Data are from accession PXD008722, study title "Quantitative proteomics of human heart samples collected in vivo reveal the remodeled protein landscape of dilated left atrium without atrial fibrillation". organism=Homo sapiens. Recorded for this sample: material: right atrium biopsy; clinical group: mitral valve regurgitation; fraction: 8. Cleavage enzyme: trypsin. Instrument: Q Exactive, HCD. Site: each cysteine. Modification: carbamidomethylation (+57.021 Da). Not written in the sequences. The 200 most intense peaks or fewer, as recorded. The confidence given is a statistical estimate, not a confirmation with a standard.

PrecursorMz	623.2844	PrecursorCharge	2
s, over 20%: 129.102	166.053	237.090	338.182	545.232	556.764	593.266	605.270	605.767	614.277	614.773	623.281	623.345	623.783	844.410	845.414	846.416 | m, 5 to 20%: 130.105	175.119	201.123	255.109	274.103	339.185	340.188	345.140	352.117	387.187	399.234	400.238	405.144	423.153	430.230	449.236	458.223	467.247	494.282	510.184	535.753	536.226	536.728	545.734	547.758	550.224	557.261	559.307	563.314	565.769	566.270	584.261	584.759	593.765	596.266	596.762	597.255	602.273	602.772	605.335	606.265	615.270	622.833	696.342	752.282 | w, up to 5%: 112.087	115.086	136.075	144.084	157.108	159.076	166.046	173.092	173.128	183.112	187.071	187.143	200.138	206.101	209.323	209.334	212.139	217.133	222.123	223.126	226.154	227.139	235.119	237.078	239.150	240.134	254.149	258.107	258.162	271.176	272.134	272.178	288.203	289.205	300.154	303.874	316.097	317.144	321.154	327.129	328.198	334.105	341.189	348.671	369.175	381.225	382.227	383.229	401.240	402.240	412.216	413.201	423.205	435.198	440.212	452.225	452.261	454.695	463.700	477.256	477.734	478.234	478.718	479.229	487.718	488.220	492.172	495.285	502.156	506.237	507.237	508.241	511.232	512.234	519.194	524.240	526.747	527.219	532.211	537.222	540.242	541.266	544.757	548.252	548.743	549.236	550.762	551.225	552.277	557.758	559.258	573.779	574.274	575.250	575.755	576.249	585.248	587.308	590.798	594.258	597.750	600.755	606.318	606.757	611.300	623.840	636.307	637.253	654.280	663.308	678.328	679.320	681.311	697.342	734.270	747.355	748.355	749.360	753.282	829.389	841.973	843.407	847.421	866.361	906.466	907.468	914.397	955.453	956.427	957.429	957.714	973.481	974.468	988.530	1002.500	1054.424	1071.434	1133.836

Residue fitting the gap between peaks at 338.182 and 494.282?
gap=156.100; residue=arginine (R); residue mass=156.101

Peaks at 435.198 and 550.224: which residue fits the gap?
The gap comes to 115.026. The residue that fits is aspartate (D), residue mass 115.027.

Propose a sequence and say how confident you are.
#1 DRYDSDRYR: confident, 99%

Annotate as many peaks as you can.
614.277: prec-H2O++, 623.281: prec++, 614.773: prec-H2O++ isotope, 623.783: prec++ isotope, 338.182: y2+, 556.764: y8-H2O++, 615.270: prec-H2O++ 2nd isotope, 752.282: b6+, 550.224: b4+, 536.226: b8++, 557.261: y8-H2O++ isotope, 565.769: y8++, 494.282: y3+, 175.119: y1+, 566.270: y8++ isotope, 255.109: b2-NH3+, 536.728: b8++ isotope, 696.342: y5+, 157.108: y1-H2O+, 487.718: y7++, 753.282: b6+ isotope, 136.075: immonium Y, 957.429: y7-H2O+ isotope, 678.328: y5-H2O+, 272.134: b2+, 477.256: y3-NH3+, 112.087: immonium R-NH3, 956.427: y7-H2O+, 734.270: b6-H2O+, 454.695: b7++, 557.758: y8-H2O++ 2nd isotope, 478.718: y7-H2O++, 551.225: b4+ isotope, 679.320: y5-NH3+, 527.219: b8-H2O++, 637.253: b5+, 495.285: y3+ isotope, 488.220: y7++ isotope, 1054.424: b8-NH3+, 321.154: y2-NH3+, 435.198: b3+, 532.211: b4-H2O+, 348.671: y5++, 697.342: y5+ isotope

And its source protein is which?
Eukaryotic translation initiation factor 4B (EIF4B, P23588), residues 226 to 234.